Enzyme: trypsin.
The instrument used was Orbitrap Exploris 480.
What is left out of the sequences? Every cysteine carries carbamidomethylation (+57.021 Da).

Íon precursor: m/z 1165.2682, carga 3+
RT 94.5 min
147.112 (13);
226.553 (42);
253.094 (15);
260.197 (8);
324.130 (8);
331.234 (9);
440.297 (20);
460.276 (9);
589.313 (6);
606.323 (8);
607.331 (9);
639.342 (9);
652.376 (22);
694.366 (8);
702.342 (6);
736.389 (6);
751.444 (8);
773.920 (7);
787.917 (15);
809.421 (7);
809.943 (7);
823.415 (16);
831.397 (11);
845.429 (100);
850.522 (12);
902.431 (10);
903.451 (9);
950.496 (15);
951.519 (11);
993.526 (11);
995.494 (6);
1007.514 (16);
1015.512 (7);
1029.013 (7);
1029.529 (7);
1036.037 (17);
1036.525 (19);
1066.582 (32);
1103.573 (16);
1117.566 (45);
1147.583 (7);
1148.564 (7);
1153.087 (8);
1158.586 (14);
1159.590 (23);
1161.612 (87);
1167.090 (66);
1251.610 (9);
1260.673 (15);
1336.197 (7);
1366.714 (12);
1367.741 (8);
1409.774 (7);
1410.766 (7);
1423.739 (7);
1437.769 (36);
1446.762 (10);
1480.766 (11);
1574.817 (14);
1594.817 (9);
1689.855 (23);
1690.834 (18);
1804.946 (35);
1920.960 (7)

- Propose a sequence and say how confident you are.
  - RGIIPDVVTDQTAAHDPLNGYVPAGISFEEALK (high)

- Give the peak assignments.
  147.11: y1; 253.09: HD internal; 260.20: y2; 324.13: AHD internal; 331.23: y3; 440.30: b4; 460.28: y4; 589.31: y5; 639.34: b12-H2O²⁺; 652.38: b6; 736.39: y6; 751.44: b7; 787.92: b15²⁺; 823.42: y7; 845.43: b16²⁺; 850.52: b8; 950.50: b18²⁺; 993.53: y9; 1007.51: b19²⁺; 1029.01: y19²⁺; 1036.04: b20²⁺; 1066.58: b10; 1117.57: b21²⁺; 1158.59: b22-NH3²⁺; 1159.59: precursor-NH3³⁺; 1161.61: y11; 1167.09: b22²⁺; 1260.67: y12; 1336.20: b26²⁺; 1366.71: b13; 1409.77: a14; 1410.77: a14+i; 1423.74: y13; 1437.77: b14; 1480.77: y14; 1574.82: b15; 1594.82: y15; 1689.86: b16; 1804.95: y17

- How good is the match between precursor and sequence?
  Calculated m/z 1165.2702 implies an error of -1.8 ppm.

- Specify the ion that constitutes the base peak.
  That peak, m/z 845.429, is b16²⁺: the first 16 residues (RGIIPDVVTDQTAAHD), charge 2+.